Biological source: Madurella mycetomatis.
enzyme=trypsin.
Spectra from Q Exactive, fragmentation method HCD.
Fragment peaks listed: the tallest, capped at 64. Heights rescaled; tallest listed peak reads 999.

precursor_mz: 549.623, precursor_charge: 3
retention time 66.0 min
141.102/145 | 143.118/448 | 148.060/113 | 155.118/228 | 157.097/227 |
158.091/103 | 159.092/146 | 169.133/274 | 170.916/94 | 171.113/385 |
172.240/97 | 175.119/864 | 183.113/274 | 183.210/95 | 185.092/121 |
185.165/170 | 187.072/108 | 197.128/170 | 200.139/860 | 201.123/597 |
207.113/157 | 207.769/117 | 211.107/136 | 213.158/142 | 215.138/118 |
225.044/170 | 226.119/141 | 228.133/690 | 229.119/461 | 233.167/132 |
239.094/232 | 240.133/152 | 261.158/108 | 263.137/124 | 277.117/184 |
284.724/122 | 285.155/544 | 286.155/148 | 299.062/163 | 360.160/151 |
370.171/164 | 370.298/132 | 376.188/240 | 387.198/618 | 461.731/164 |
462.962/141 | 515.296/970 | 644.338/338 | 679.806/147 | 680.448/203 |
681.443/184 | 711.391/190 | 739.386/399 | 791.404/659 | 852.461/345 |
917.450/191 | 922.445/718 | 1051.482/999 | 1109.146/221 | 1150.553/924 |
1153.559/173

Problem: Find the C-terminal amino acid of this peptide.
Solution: Arginine [R].

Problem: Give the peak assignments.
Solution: 157.097 b2+; 158.091 y1-NH3+; 175.119 y1+; 285.155 internal GIN; 360.160 internal VEM; 370.171 y3-NH3+; 387.198 y3+; 461.731 y7++; 515.296 y4+; 644.338 y5+; 791.404 y6+; 922.445 y7+; 1051.482 y8+; 1150.553 y9+

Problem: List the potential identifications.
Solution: VGINIVEMFEKPDR
Probability correct: 0.99

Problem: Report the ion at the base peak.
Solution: The ion observed at m/z 1051.482 is y8+. It represents the last 8 residues (EMFEKPDR), charge 1+.

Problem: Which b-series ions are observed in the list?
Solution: b2.